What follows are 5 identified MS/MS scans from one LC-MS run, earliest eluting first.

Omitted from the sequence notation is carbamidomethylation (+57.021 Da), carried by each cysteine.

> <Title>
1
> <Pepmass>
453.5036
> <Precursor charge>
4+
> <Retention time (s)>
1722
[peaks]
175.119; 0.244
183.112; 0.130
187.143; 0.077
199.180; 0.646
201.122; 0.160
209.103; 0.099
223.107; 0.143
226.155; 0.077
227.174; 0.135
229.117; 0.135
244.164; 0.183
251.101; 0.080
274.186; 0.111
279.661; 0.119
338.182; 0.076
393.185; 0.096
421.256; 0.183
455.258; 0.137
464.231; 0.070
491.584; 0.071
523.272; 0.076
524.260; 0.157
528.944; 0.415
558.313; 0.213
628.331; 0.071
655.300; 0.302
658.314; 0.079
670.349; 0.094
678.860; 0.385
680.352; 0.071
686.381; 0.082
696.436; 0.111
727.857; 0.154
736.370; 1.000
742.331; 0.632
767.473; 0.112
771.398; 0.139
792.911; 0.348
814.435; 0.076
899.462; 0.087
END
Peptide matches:
#1 LILDTIRGDQQHFVR	almost certain
Peak annotations:
- 175.119: y1
- 199.180: a2
- 201.122: internal LD-28
- 227.174: b2
- 229.117: internal LD
- 274.186: y2
- 279.661: y4^2
- 421.256: y3
- 528.944: y13^3
- 558.313: y4
- 628.331: y10^2
- 670.349: y11-17^2
- 678.860: y11^2
- 686.381: y5
- 727.857: y12-17^2
- 736.370: y12^2
- 792.911: y13^2
- 814.435: y6

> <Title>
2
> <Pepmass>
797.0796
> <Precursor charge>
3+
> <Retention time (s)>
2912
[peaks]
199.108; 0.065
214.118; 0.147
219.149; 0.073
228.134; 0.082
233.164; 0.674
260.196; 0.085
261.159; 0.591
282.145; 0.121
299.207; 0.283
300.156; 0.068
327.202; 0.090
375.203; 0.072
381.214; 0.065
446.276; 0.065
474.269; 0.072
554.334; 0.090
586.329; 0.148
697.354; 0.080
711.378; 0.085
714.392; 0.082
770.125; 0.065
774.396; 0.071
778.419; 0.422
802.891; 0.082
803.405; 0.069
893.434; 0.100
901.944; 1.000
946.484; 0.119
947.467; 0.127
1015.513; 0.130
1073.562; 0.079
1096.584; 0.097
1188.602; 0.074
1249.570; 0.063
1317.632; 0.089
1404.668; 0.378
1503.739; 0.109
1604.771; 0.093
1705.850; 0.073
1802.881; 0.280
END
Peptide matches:
#1 IFVGGIPTTVSEDEFKDFFLK	almost certain
Peak annotations:
- 199.108: internal PT
- 214.118: internal VGG
- 228.134: internal GGI
- 233.164: a2
- 260.196: y2
- 261.159: b2
- 282.145: internal PTT-18
- 300.156: internal PTT
- 327.202: internal VGGI
- 446.276: a5
- 474.269: b5
- 554.334: y4
- 802.891: y13^2
- 893.434: y15-17^2
- 901.944: y15^2
- 1015.513: y18^2
- 1073.562: y8
- 1188.602: y9
- 1317.632: y10
- 1404.668: y11
- 1503.739: y12
- 1604.771: y13
- 1705.850: y14
- 1802.881: y15

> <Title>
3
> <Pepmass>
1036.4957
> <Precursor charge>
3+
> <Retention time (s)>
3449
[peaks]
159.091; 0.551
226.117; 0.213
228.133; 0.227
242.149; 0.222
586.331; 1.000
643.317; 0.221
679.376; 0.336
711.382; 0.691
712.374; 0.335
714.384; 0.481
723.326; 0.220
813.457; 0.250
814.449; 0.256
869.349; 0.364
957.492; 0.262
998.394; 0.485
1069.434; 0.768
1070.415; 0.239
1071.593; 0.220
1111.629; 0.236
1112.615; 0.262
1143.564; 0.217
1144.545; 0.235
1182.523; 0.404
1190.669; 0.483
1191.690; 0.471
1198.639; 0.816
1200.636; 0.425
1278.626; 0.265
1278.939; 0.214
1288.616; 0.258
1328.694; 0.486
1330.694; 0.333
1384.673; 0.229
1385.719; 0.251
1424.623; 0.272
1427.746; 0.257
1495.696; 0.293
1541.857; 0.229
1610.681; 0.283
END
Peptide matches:
#1 KIEDAIESAIQWLDANQLAESDEFEDK	highly likely
Peak annotations:
- 159.091: immonium W
- 869.349: y7
- 957.492: b9
- 998.394: y8
- 1069.434: y9
- 1182.523: y10
- 1198.639: b11
- 1424.623: y12
- 1610.681: y14

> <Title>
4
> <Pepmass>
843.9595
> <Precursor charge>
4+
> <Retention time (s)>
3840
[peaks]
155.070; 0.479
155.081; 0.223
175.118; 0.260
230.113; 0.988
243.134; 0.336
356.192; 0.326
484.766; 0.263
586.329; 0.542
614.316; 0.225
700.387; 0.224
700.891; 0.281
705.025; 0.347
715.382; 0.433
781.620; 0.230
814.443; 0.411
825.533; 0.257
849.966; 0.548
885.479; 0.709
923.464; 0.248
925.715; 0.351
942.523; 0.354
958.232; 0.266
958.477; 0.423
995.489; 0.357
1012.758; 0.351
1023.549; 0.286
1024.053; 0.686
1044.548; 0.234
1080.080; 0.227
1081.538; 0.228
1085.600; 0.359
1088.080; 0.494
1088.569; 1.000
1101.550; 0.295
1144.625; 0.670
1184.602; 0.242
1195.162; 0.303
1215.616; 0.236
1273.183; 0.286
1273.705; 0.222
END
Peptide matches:
#1 VGAGAPVYLSAVLEYLAAEVLELAGNAARDNKK	highly likely
Peak annotations:
- 356.192: b5
- 700.387: y13^2
- 700.891: y13^2 13C
- 715.382: b8
- 814.443: y15^2
- 849.966: y16^2
- 885.479: y17^2
- 1023.549: y19^2
- 1024.053: y19^2 13C
- 1044.548: y10
- 1085.600: b12
- 1088.080: y20^2
- 1144.625: y21^2
- 1273.183: y24^2

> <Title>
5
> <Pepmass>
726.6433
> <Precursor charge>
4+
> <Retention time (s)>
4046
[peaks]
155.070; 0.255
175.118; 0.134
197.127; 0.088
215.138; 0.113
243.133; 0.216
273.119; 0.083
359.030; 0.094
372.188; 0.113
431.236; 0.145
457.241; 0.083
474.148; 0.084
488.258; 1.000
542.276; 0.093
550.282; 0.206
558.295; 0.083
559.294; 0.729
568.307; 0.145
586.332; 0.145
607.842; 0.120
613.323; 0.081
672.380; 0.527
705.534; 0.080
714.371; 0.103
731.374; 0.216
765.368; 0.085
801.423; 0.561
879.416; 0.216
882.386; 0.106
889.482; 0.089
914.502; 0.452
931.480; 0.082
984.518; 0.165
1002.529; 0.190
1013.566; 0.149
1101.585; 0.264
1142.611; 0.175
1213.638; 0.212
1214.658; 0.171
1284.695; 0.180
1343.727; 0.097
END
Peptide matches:
#1 VGSGAPVYLSAVLEYLAAEVLELAGNAAR	almost certain
Peak annotations:
- 175.118: y1
- 197.127: internal PV
- 215.138: internal LE-28
- 243.133: internal LE
- 273.119: internal GSGA
- 372.188: b5
- 431.236: y4
- 488.258: y5
- 542.276: y6-17
- 559.294: y6
- 568.307: b7
- 672.380: y7
- 731.374: b8
- 801.423: y8
- 914.502: y9
- 931.480: b10
- 984.518: b11-18
- 1002.529: b11
- 1013.566: y10
- 1101.585: b12
- 1142.611: y11
- 1213.638: y12
- 1214.658: b13
- 1284.695: y13
- 1343.727: b14

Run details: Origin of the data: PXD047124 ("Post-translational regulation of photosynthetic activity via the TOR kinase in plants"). The sample was obtained from Nicotiana benthamiana. Sample conditions: material: leaf; treatment: vehicle (DMSO). Enzyme: trypsin. Spectra were acquired by HCD fragmentation; the instrument was Q Exactive.